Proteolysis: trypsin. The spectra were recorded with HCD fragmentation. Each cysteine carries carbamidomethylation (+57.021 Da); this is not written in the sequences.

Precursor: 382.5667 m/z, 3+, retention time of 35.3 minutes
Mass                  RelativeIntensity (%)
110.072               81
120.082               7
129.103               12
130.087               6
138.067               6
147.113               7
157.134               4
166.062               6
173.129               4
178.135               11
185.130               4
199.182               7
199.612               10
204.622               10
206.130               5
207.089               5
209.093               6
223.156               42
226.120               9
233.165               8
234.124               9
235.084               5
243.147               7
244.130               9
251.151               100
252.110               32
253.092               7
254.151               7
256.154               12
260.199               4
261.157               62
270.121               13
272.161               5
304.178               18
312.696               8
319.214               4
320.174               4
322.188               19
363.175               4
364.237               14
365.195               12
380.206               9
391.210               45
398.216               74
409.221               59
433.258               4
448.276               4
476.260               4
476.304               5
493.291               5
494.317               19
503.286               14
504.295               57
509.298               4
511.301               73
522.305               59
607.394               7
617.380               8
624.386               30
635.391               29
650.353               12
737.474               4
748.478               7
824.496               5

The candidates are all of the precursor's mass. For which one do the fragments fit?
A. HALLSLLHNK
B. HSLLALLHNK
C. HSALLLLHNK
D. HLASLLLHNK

Candidate D, HLASLLLHNK.

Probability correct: 99%
What each peak is:
H immonium: 110.072
y1-H2O+: 129.103
y1-NH3+: 130.087
y1+: 147.113
LA-CO internal: 157.134
LA internal: 185.130
y3++: 199.612
a2+: 223.156
y2-H2O+: 243.147
y2-NH3+: 244.130
b2+: 251.151
HN internal: 252.110
LAS-H2O internal: 254.151
y4++: 256.154
y2+: 261.157
LAS internal: 272.161
b3-H2O+: 304.178
y5++: 312.696
b3+: 322.188
LLH internal: 364.237
LHN internal: 365.195
y3-H2O+: 380.206
b4-H2O+: 391.210
y3+: 398.216
b4+: 409.221
y8++: 448.276
y4-H2O+: 493.291
b5-H2O+: 504.295
y4+: 511.301
b5+: 522.305
a6+: 607.394
b6-H2O+: 617.380
y5+: 624.386
b6+: 635.391
y6+: 737.474
b7+: 748.478
y7+: 824.496